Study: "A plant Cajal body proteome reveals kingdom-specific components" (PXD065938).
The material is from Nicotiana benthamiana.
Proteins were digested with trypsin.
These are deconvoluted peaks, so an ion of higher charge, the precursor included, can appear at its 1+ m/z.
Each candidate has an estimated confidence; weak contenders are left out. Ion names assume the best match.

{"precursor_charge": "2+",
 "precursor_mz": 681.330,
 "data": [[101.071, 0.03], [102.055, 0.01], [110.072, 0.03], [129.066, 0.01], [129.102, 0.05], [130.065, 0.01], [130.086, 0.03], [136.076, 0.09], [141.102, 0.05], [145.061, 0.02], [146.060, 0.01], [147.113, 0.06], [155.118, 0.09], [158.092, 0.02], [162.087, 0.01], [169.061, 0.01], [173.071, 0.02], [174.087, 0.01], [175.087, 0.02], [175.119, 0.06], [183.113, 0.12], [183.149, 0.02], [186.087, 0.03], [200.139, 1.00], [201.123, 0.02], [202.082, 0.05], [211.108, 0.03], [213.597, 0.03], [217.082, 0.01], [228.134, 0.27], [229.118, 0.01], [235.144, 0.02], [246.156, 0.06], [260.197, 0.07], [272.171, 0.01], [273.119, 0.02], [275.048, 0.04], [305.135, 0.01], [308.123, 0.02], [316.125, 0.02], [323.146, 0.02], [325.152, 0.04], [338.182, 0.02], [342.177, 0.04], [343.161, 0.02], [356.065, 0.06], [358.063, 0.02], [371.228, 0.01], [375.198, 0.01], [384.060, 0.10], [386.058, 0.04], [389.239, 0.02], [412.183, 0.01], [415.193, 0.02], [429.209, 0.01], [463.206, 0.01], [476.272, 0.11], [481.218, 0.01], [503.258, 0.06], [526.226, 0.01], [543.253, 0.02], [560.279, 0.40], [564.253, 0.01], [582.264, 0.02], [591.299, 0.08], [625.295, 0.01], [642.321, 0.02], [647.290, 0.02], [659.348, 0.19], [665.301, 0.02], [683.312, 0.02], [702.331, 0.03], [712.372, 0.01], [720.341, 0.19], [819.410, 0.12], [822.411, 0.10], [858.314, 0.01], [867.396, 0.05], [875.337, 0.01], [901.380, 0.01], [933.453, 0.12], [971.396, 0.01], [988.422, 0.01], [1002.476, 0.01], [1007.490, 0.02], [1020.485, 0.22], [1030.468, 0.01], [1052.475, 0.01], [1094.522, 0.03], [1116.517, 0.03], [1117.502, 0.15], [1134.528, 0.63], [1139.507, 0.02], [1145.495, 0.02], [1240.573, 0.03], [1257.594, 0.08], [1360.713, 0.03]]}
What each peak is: 102.055 = E immonium, 129.102 = y1-H2O, 130.086 = y1-NH3, 147.113 = y1, 174.087 = NS-CO internal, 200.139 = a2, 201.123 = VE-CO internal, 202.082 = NS internal, 211.108 = b2-NH3, 217.082 = SE internal, 228.134 = b2, 229.118 = VE internal, 260.197 = y2, 316.125 = NSN internal, 325.152 = b3-NH3, 342.177 = b3, 343.161 = NVE internal, 371.228 = y3-H2O, 389.239 = y3, 412.183 = b4-NH3, 415.193 = NSNV internal, 429.209 = b4, 476.272 = y4, 526.226 = b5-NH3, 543.253 = b5, 591.299 = y5, 625.295 = b6-NH3, 642.321 = b6, 702.331 = y6-H2O, 720.341 = y6, 819.410 = y7, 933.453 = y8, 1002.476 = y9-H2O, 1020.485 = y9, 1116.517 = y10-H2O, 1117.502 = y10-NH3, 1134.528 = y10
Sequences that fit:
1) NINSNVEDSELK (prob. 0.99)
Mods: none
Chemical formula: C55H92N16O24
Intensity explained: 60%
Cleavages seen: 10 of 11
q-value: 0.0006
Observed mass: 1360.645 Da